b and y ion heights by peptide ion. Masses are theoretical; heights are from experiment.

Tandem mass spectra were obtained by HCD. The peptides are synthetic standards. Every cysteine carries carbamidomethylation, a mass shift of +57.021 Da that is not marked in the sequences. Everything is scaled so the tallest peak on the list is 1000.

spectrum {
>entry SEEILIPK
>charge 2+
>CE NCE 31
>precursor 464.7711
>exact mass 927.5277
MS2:
147.1128,70 y1
217.0819,372 b2
244.1656,1000 y2
292.2125,4 y5^2+
346.1245,166 b3
357.2496,115 y3
459.2086,81 b4
470.3337,81 y4
572.2926,25 b5
583.4178,86 y5
685.3767,2 b6
712.4603,194 y6
841.5029,11 y7
}

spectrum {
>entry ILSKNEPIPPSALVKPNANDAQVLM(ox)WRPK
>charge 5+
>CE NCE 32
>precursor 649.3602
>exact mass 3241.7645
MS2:
147.1128,68 y1
227.1754,477 b2
244.1656,234 y2
314.2074,32 b3
343.1976,72 b6^2+
367.1943,82 y5^2+
391.7240,471 b7^2+
400.2667,146 y3
423.7364,219 y6^2+
442.3024,36 b4
473.2706,86 y7^2+
496.7924,66 b9^2+
552.6156,97 y14^3+
572.8184,90 y9^2+
586.3460,387 y4
595.3139,30 y15^3+
628.3367,113 y16^3+
630.3319,118 y10^2+
685.3879,513 b6
689.7104,72 y18^3+
718.7211,96 y19^3+
724.0671,31 b21^3+
733.3814,455 y5
751.0720,518 y20^3+
779.8934,42 y13^2+
782.4407,538 b7
783.4230,1000 y21^3+
828.4197,278 y14^2+
846.4655,423 y6
892.4672,107 y15^2+
895.5247,695 b8
942.0015,49 y16^2+
945.5339,187 y7
998.5435,57 y17^2+
1073.5924,87 y8
1077.5780,48 y19^2+
1126.1044,45 y20^2+
1144.6295,46 y9
1174.6309,33 y21^2+
1373.6995,28 y11
}

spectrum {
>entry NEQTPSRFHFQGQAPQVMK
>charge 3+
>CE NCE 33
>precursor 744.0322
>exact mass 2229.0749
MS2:
147.1128,487 y1
244.0928,446 b2
278.1533,398 y2
372.1514,305 b3
377.2217,163 y3
473.1991,100 b4
549.2598,296 b9^2+
602.3331,610 y5
673.3702,218 y6
709.3559,247 y12^2+
715.3340,74 b12^2+
779.3633,344 b13^2+
814.8818,555 b14^2+
858.4502,467 y8
879.4489,1000 y15^2+
927.4375,298 b16^2+
929.9727,360 y16^2+
960.4534,107 b8
976.9717,101 b17^2+
986.5088,352 y9
994.0020,271 y17^2+
1097.5123,197 b9
1133.5771,106 y10
}

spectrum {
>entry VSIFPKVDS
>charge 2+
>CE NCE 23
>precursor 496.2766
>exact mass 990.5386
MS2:
187.1077,359 b2
221.0768,48 y2
273.1501,16 y5^2+
300.1918,110 b3
320.1452,3 y3
346.6843,42 y6^2+
403.2263,121 y7^2+
443.7553,17 b8^2+
446.7424,25 y8^2+
447.2602,53 b4
448.2402,40 y4
544.3130,3 b5
545.2930,1000 y5
672.4079,18 b6
692.3614,792 y6
771.4763,47 b7
805.4454,405 y7
886.5033,67 b8
892.4775,331 y8
}

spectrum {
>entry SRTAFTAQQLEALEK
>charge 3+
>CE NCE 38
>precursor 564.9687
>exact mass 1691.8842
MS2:
147.1128,434 y1
244.1404,121 b2
276.1554,423 y2
282.1505,15 b5^2+
332.6743,139 b6^2+
345.1881,389 b3
351.7053,12 y6^2+
368.1928,86 b7^2+
389.2395,436 y3
416.2252,525 b4
432.2221,34 b8^2+
460.2766,622 y4
496.2514,49 b9^2+
552.7935,20 b10^2+
563.2936,850 b5
589.3192,651 y5
639.3405,13 y11^2+
664.3413,1000 b6
702.4033,616 y6
709.3754,33 b13^2+
735.3784,746 b7
830.4618,270 y7
863.4370,348 b8
958.5204,68 y8
991.4955,123 b9
1029.5575,21 y9
}

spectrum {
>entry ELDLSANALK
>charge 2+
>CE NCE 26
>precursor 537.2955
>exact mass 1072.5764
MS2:
147.1128,83 y1
243.1339,108 b2
260.1969,48 y2
331.2340,41 y3
358.1609,85 b3
358.7187,43 y7^2+
416.2322,19 y8^2+
445.2769,85 y4
471.2449,9 b4
472.7742,12 y9^2+
516.3140,302 y5
558.2770,5 b5
603.3461,1000 y6
716.4301,229 y7
831.4570,569 y8
927.4782,4 b9
944.5411,15 y9
}